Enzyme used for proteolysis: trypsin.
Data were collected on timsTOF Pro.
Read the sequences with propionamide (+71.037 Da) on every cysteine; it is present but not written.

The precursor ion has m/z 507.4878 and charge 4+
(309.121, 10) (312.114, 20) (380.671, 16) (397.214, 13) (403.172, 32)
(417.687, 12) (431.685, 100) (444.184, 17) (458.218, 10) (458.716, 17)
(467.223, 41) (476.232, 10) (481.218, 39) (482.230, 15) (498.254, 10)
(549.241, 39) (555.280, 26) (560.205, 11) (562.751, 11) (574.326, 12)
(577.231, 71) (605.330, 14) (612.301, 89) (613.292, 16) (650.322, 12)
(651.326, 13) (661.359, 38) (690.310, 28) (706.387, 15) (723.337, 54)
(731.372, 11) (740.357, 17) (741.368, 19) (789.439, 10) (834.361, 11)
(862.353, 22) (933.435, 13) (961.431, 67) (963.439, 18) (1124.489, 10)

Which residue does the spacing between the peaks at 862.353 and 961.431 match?
Delta = 99.078; match: valine (V) (residue mass 99.068).

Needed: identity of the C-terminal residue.
K, lysine.

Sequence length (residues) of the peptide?
18 amino acid residues.

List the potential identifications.
CHAGHLN[+0.9840]GVYYQGGTYSK
Chance of being right: 0.98

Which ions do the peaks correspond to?
431.685 → b8^2
612.301 → y6
577.231 → b5
961.431 → b9
723.337 → y7-NH3
481.218 → b9^2
403.172 → b7^2
690.310 → b6
555.280 → y5
862.353 → b8
312.114 → b2
740.357 → y7
397.214 → y3
933.435 → a9
562.751 → b10^2
1124.489 → b10
498.254 → y4

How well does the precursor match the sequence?
Theoretical m/z 507.4824; mass error +10.7 ppm.

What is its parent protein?
Fibrinogen gamma chain (FGG, P02679), residues 365 to 382.